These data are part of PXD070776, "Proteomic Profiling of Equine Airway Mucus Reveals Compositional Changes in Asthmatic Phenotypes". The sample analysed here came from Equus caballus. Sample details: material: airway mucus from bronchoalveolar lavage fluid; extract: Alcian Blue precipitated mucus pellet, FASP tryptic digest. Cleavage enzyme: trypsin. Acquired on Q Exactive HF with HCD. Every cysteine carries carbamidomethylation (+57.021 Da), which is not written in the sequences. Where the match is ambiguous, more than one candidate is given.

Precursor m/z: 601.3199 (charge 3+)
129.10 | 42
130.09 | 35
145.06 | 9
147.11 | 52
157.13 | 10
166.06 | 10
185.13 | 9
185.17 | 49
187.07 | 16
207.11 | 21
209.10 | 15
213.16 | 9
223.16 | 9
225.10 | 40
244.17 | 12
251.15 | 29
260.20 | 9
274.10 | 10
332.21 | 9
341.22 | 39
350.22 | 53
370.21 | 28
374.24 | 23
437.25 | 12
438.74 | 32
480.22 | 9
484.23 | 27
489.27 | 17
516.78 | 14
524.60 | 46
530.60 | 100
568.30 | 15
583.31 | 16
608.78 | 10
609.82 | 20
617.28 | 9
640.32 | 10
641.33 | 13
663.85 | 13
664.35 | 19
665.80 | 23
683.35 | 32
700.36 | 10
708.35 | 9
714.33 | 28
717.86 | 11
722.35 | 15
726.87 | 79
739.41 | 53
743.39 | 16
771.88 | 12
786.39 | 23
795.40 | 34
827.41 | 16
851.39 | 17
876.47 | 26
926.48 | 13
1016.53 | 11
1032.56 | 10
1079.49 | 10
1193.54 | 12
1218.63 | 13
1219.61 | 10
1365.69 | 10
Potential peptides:
  VLHSFGEGVHHLDNLK [very strong]
Molecular formula: C81H124N24O23
Monoisotopic mass: 1800.9271 Da
Matched intensity: 67%
Backbone bonds with an ion: 13 of 15
Order not shown by the fragments: G6-E7, H11-L12
Ion assignments:
  147.11 y1+
  260.20 y2+
  374.24 y3+
  489.27 y4+
  739.41 y6+
  370.21 y6++
  876.47 y7+
  438.74 y7++
  1032.56 y9+
  516.78 y9++
  1218.63 y11+
  609.82 y11++
  1365.69 y12+
  683.35 y12++
  726.87 y13++
  795.40 y14++
  530.60 y14+++
  568.30 y15+++
  213.16 b2+
  350.22 b3+
  437.25 b4+
  827.41 b8+
  926.48 b9+
  771.88 b14++
  129.10 y1-H2O+
  130.09 y1-NH3+
  717.86 y13-H2O++
  786.39 y14-H2O++
  332.21 b3-H2O+
  185.17 a2+
  187.07 int. GE
  223.16 int. LH-CO
  225.10 int. HS
  251.15 int. LH
  480.22 int. HLDN